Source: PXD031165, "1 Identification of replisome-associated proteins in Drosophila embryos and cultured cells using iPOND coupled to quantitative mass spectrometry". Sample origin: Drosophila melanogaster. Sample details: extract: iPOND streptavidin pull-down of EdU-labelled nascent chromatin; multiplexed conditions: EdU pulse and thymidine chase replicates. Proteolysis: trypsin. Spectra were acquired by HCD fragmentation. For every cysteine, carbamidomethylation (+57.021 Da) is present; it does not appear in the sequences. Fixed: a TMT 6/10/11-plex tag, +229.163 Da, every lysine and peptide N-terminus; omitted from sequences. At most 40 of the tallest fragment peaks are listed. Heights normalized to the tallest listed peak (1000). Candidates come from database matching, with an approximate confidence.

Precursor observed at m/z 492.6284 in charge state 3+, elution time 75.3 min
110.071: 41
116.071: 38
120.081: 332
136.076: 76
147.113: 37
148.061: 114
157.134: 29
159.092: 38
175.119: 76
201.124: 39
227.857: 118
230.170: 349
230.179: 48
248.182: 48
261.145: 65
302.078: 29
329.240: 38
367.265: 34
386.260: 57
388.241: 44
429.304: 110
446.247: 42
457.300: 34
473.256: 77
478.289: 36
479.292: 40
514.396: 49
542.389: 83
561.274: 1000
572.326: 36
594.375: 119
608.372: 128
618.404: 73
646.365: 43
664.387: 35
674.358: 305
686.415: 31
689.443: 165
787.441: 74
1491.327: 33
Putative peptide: ESDILAKLE [99%]
Modifications: only the fixed ones
Elemental formula: C60[13C]8H116N12[15N]2O21
Share of listed intensity explained: 61%
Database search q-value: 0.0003
Residues the ladder does not order: E1-S2
Peaks accounted for: 561.274 (b3), 230.170 (intact tag), 674.358 (b4), 689.443 (y4), 608.372 (b7++), 148.061 (y1), 429.304 (AK internal), 542.389 (LAK internal), 787.441 (b5), 618.404 (y3), 261.145 (y2), 646.365 (a4), 446.247 (b2)